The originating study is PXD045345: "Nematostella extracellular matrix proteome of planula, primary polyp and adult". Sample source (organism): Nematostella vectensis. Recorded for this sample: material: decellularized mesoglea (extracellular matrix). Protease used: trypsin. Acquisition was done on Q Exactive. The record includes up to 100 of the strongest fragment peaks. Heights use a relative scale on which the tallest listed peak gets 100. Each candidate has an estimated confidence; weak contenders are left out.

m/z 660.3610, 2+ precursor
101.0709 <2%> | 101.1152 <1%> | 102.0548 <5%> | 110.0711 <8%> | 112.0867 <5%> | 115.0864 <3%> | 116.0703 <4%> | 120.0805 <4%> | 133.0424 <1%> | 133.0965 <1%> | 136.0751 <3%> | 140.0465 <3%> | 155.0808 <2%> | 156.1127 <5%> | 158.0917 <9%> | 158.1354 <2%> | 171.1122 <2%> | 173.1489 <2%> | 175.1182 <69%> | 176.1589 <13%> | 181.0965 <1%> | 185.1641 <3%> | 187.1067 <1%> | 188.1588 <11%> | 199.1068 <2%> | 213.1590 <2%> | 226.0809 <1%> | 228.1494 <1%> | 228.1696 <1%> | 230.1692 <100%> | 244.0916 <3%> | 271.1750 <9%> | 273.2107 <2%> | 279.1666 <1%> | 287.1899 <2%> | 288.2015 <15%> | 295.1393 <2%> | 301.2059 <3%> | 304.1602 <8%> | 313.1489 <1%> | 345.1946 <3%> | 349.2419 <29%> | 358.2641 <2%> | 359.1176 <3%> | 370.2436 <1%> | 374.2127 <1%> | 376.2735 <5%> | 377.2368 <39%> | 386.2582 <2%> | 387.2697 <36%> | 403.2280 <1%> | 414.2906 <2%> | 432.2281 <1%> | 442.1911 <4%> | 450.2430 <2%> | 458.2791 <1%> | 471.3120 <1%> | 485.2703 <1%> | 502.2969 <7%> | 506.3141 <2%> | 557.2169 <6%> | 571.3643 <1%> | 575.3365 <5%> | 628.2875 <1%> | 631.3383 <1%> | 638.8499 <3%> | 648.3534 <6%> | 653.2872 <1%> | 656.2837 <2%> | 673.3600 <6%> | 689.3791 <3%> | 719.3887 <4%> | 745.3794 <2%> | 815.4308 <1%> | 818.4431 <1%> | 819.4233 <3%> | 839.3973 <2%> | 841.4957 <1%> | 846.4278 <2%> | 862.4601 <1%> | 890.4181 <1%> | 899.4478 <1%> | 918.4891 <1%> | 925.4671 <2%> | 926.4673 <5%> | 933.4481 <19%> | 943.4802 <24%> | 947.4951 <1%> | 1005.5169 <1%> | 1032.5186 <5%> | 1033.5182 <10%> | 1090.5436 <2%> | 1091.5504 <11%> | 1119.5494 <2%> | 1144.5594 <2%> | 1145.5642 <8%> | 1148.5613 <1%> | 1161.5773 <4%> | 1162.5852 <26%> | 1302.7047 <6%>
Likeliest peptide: [+229.1629]-FPTNEDVIR
Reliability: very high
Mods: a TMT 6/10/11-plex tag on the N-terminus
Calculated monoisotopic mass: 1318.7084 Da
Precursor mass error: -0.7 ppm
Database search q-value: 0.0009
Fragment matches:
mz,ion
102.0548,immonium E
112.0867,immonium R-NH3
120.0805,immonium F
158.0917,y(1)-NH3
171.1122,int PT-CO
175.1182,y(1)
181.0965,int PT-H2O
185.1641,int VI-CO
199.1068,int PT
213.1590,int VI
226.0809,int NE-H2O
230.1692,cleaved tag
244.0916,int NE
271.1750,y(2)-NH3
288.2015,y(2)
295.1393,int PTN-H2O
313.1489,int PTN
349.2419,a(1)
359.1176,int NED
370.2436,y(3)-NH3
377.2368,b(1)
387.2697,y(3)
442.1911,int PTNE
485.2703,y(4)-NH3
502.2969,y(4)
557.2169,int PTNED
575.3365,b(3)
631.3383,y(5)
656.2837,int PTNEDV
689.3791,b(4)
745.3794,y(6)
846.4278,y(7)
925.4671,y(8)-H2O
933.4481,b(6)
943.4802,y(8)
1032.5186,b(7)